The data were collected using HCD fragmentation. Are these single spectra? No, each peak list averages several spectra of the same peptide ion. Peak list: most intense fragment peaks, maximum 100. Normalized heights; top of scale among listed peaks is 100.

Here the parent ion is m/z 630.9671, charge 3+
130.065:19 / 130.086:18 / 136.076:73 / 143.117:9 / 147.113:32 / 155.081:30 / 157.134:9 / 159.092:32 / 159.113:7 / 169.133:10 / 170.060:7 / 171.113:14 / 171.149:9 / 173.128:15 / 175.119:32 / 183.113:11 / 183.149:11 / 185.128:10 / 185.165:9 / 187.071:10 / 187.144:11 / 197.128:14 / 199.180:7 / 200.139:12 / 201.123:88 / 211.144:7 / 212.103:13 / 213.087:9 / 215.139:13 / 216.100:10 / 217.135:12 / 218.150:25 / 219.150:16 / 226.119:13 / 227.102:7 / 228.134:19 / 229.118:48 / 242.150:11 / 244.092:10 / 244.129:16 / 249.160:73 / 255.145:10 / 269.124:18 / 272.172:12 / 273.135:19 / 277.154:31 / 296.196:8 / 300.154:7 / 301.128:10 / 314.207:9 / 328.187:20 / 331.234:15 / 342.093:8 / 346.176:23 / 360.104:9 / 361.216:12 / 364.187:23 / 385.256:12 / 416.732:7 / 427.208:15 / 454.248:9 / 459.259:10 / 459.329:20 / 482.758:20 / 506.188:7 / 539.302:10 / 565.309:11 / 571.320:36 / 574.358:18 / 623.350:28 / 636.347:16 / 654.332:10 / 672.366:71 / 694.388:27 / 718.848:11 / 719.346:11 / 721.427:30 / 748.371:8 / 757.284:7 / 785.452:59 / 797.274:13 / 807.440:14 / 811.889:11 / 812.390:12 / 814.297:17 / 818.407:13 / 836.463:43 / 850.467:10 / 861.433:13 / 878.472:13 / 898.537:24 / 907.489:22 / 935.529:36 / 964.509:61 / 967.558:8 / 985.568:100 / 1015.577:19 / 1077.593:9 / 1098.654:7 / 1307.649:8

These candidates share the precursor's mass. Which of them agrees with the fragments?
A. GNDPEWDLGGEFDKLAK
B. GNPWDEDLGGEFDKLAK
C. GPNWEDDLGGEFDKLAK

Best fit: C

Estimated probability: 0.99
Ions assigned: 130.086 = y1-NH3, 147.113 = y1, 155.081 = b2, 159.092 = imm(W), 200.139 = y2-H2O, 201.123 = y2-NH3, 218.150 = y2, 228.134 = LGG internal, 244.092 = GGE internal, 269.124 = b3, 314.207 = y3-NH3, 331.234 = y3, 342.093 = EDD-H2O internal, 360.104 = EDD internal, 361.216 = y6 2+, 416.732 = y7-H2O 2+, 454.248 = y8 2+, 459.329 = y4, 482.758 = y9 2+, 539.302 = y10 2+, 574.358 = y5, 654.332 = y12 2+, 718.848 = y13 2+, 719.346 = y13 2+ M+1, 721.427 = y6, 757.284 = PNWEDD internal, 797.274 = b7-NH3, 811.889 = y14 2+, 812.390 = y14 2+ M+1, 814.297 = b7, 850.467 = y7, 907.489 = y8, 964.509 = y9, 1077.593 = y10, 1307.649 = y12